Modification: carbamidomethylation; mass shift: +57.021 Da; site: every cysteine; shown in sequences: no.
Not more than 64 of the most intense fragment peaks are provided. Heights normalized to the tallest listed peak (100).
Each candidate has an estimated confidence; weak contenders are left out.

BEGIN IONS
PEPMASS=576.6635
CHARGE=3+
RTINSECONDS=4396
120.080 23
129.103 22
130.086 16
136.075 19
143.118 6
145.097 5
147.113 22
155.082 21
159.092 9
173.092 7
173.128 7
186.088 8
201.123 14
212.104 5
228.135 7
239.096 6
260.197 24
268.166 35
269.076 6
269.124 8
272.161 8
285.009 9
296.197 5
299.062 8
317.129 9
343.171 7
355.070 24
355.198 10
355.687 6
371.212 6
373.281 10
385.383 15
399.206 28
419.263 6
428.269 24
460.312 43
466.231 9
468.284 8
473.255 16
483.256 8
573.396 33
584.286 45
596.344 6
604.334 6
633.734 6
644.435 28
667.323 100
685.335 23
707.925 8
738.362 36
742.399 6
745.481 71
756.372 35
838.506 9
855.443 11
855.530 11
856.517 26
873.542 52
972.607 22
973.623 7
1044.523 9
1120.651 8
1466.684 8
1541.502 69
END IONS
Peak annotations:
147.113 y1
260.197 y2
373.281 y3
460.312 y4
573.396 y5
644.435 y6
745.481 y7
873.542 y8
972.607 y9
155.082 b2
268.166 b3
399.206 b4
584.286 b6
685.335 b7
756.372 b8
855.443 b9
129.103 y1-H2O
130.086 y1-NH3
855.530 y8-H2O
856.517 y8-NH3
428.269 y8-H2O++
667.323 b7-H2O
738.362 b8-H2O
371.212 a4
145.097 internal-TA-CO
173.092 internal-TA
173.128 internal-IS-CO
186.088 internal-GQ
201.123 internal-IS
228.135 internal-VQ
272.161 internal-TAV
317.129 internal-MGQ
ID: PGLMGQTAVQTAISILK - very strong, 99%
Elemental formula: C76H134N20O23S; Theoretical neutral mass: 1726.9651 Da; Precursor mass error: +2.0 ppm; Share of listed intensity explained: 70%; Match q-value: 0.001

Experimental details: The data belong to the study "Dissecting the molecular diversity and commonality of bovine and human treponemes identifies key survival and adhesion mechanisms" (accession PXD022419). Experimental condition: organism: Treponema phagedenis; material: cell pellet. The digestion used trypsin. The instrument was Q Exactive.